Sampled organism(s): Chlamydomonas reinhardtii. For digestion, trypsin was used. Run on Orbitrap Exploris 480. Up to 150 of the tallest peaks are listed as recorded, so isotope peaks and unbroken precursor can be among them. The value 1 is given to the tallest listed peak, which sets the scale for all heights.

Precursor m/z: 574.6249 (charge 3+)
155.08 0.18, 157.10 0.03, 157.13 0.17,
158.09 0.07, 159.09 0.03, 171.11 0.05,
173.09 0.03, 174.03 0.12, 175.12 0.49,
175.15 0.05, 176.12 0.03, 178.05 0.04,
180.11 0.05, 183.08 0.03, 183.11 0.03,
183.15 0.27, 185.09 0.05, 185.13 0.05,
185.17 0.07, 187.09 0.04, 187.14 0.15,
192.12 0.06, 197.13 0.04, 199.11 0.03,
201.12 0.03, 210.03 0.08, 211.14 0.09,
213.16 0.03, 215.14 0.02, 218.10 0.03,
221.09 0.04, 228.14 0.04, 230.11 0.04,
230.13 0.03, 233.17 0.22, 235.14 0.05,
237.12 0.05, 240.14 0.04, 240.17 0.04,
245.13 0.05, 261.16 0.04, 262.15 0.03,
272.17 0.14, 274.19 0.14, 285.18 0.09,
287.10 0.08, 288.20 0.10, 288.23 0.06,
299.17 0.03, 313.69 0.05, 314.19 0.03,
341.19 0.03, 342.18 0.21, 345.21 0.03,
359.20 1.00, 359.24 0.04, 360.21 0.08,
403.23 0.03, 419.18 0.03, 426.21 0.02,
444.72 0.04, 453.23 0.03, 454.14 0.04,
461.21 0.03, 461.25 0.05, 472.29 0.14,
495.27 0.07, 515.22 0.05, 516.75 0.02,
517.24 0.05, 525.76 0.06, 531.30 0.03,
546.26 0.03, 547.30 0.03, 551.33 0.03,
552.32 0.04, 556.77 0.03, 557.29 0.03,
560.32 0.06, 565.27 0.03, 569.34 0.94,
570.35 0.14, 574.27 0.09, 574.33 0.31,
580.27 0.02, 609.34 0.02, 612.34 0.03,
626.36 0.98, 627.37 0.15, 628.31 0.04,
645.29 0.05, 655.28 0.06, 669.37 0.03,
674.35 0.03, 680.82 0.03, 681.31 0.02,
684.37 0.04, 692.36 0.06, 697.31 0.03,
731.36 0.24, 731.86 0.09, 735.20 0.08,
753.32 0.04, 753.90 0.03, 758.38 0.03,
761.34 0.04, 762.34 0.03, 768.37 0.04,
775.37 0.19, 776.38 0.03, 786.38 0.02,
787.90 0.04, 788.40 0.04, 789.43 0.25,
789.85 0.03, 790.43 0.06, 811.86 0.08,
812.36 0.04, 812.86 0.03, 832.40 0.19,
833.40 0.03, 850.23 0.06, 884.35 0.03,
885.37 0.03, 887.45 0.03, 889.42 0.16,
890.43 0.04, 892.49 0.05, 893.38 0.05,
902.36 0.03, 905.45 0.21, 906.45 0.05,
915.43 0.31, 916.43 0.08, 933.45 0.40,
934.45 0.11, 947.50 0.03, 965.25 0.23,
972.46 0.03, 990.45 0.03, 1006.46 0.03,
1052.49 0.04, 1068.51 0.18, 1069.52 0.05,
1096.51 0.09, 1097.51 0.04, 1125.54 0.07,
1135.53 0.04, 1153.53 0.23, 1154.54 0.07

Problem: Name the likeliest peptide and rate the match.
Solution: FLNREDGTYGPIPSR - 0.99

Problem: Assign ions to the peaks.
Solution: 359.20 (y_3); 626.36 (y_6); 569.34 (y_5); 175.12 (y_1); 933.45 (b_8); 915.43 (b_8-H2O); 183.15 (internal PI-CO); 789.43 (y_7); 731.36 (y_13^2); 1153.53 (b_10); 233.17 (a_2); 342.18 (y_3-NH3); 905.45 (a_8); 775.37 (b_6); 832.40 (b_7); 1068.51 (a_9); 155.08 (internal GP); 627.37 (y_6 iso1); 570.35 (y_5 iso1); 472.29 (y_4); 934.45 (b_8 iso1); 1096.51 (b_9); 211.14 (internal PI); 731.86 (y_13^2 iso1); 285.18 (y_5^2); 916.43 (b_8-H2O iso1); 360.21 (y_3 iso1); 1125.54 (a_10); 1154.54 (b_10 iso1); 158.09 (y_1-NH3); 790.43 (y_7 iso1); 245.13 (y_2-NH3); 1069.52 (a_9 iso1); 185.09 (internal PS); 313.69 (y_6^2); 180.11 (y_3^2); 515.22 (internal NRED); 906.45 (a_8 iso1); 788.40 (y_14^2 iso1); 552.32 (y_5-NH3); 261.16 (b_2); 221.09 (internal YG); 228.14 (y_4-NH3^2); 787.90 (y_14^2); 1097.51 (b_9 iso1); 551.33 (y_5-H2O); 833.40 (b_7 iso1); 341.19 (y_3-H2O); 157.10 (internal PS-CO); 531.30 (b_4); 314.19 (y_6^2 iso1); 947.50 (y_9); 776.38 (b_6 iso1); 262.15 (y_2); 176.12 (y_1 iso1); 609.34 (y_6-NH3)

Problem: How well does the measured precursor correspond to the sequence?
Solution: Compared with the calculated m/z (574.6250), the error amounts to -0.2 ppm.